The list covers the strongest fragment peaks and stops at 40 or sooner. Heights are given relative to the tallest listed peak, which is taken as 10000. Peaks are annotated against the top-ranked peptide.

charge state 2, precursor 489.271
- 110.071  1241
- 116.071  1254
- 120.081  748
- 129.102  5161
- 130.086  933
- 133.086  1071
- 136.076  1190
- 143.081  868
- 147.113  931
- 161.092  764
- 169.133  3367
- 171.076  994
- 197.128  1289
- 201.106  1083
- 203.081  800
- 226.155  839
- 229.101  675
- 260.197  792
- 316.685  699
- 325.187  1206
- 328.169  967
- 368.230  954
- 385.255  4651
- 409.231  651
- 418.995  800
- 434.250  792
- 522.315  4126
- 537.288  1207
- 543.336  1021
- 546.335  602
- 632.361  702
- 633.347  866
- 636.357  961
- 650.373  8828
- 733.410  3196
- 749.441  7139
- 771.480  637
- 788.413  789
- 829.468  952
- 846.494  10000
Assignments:
  385.26 y3 +PRL
  522.32 y4 +H
  650.37 y5 +Q
  749.44 y6 +V
  846.49 y7 +P
  229.10 b2 +MP
  328.17 b3 +V
  368.23 y3-NH3
  633.35 y5-NH3
  829.47 y7-NH3
  201.11 a2
  169.13 int PV-CO
  197.13 int PV
  325.19 int PVQ
  110.07 H immonium
Possible peptides:
  MPVQHPRL 0.99
Modified residues: none | Molecular formula: C43H72N14O10S | Monoisotopic mass: 976.5277 Da | Share of listed intensity explained: 63% | Cleavages seen: 5 of 7 | Protein: Transcription factor Jun (JUN, P05412) | Protein's organism: Homo sapiens | Neutral mass: 976.527 Da | Stretches of unproven order: P6-L8

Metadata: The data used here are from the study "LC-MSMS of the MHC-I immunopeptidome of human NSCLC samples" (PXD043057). The sample was prepared from Homo sapiens. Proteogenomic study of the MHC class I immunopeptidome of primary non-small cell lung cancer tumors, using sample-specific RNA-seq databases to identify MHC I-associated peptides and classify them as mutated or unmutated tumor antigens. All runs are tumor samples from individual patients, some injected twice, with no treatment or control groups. Measurement was carried out with no protease digestion. The mass spectrometer was orbitrap.